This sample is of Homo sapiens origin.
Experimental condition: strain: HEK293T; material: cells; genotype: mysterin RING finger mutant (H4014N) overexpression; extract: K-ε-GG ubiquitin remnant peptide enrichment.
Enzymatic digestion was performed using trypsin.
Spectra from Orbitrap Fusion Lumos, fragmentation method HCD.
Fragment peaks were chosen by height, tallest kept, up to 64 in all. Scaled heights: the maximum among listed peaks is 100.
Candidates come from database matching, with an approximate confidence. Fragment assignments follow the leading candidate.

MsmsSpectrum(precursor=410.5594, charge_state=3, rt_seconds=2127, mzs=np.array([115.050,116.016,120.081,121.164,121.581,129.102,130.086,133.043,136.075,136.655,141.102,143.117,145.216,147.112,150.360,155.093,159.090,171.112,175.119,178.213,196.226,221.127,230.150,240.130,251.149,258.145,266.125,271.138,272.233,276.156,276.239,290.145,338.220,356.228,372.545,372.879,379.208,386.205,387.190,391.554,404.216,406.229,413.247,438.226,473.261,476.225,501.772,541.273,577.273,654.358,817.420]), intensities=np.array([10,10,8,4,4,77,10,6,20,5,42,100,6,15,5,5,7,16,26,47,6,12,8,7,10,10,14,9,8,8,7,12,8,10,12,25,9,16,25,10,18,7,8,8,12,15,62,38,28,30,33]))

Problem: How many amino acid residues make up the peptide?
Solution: It has 9 residues.

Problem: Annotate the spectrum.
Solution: 129.102 = y1-H2O, 130.086 = y1-NH3, 136.075 = immonium Y, 143.117 = a2, 147.112 = y1, 171.112 = b2, 258.145 = y2-H2O, 271.138 = y4++, 276.156 = y2, 379.208 = internal LHQ, 386.205 = y3-H2O, 387.190 = y3-NH3, 391.554 = y8+++, 404.216 = y3, 413.247 = b3, 541.273 = y4, 654.358 = y5, 817.420 = y6

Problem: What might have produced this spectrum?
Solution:
1. GLK[GG]YLHQEK - confident